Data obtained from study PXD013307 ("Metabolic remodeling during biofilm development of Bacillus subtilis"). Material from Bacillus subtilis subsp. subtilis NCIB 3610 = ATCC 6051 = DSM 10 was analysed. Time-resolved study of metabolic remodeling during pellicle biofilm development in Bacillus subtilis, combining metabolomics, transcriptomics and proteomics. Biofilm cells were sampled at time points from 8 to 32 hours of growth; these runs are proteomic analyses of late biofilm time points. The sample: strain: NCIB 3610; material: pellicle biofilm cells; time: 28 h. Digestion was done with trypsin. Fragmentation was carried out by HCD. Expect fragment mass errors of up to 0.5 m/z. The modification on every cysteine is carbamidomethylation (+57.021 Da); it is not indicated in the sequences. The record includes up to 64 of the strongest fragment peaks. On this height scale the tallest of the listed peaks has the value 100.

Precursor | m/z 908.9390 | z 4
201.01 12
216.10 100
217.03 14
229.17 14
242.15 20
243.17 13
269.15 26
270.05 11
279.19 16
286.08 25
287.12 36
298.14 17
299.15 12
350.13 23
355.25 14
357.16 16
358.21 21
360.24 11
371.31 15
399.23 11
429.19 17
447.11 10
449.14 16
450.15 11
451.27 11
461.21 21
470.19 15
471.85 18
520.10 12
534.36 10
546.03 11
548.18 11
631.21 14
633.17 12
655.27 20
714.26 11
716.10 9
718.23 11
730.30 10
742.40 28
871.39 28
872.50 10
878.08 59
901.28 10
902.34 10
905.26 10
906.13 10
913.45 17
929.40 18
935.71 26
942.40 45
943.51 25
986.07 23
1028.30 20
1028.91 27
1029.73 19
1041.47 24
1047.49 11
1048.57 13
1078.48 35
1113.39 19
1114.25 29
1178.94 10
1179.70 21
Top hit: NTAYDLGIALEDMAVWDPMKDELVAESGHTNVK
Probability: 99%
Modifications: none
Molecular formula: C158H246N40O54S2
Mass error: +2.6 ppm
Share of listed intensity explained: 45%
Backbone bonds with an ion: 14 of 32
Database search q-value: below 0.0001
Neutral mass: 3631.727 Da
Matched peaks:
216.10: b2
878.08: y16++
942.40: y9
287.12: b3
1078.48: y19++
871.39: y8
742.40: y7
1028.91: y18++
935.71: y17++
943.51: y9 M+1
1041.47: y10
461.21: y4
655.27: y6
471.85: y9++
718.23: b7-NH3
360.24: y3
548.18: b5-NH3
1178.94: y21++
872.50: y8 M+1